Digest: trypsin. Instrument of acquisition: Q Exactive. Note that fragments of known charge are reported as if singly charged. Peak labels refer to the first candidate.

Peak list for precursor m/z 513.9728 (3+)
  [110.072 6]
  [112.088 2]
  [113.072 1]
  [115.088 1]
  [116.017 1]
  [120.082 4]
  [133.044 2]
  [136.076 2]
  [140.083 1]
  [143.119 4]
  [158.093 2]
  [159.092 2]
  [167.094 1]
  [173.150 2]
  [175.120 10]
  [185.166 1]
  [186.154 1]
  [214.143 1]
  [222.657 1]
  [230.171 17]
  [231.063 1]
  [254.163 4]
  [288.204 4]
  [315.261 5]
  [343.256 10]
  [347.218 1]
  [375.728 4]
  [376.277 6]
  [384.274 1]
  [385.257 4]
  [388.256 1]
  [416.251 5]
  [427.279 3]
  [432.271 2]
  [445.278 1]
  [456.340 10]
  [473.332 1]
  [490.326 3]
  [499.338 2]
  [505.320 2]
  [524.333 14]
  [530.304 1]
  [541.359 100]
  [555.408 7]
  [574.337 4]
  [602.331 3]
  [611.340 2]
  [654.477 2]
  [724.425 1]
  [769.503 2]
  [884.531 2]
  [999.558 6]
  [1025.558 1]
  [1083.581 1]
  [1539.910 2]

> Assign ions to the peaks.
175.12 y1 +R
288.20 y2 +L
222.66 y3++ +R
541.36 y4 +P
343.26 b1 +[+229.1629]-I
456.34 b2 +L
555.41 b3 +V
654.48 b4 +V
769.50 b5 +D
884.53 b6 +D
999.56 b7 +D
158.09 y1-NH3
427.28 y3-NH3
214.14 y3-NH3++
524.33 y4-NH3
315.26 a1
1539.91 parent
231.06 int. DD
254.16 int. PR
112.09 imm R-NH3
230.17 whole tag

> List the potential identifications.
  [+229.1629]-ILVVDDDPRLR: high

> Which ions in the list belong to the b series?
b1, b2, b3, b4, b5, b6 and b7.

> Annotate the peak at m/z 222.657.
At m/z 222.657: y3++, corresponding to the last 3 residues (RLR), charge 2+.

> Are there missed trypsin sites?
Uncut after R9; total 1.

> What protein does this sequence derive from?
Response regulator, OmpR-family (ompR, Q0KBM3), residues 8 to 18.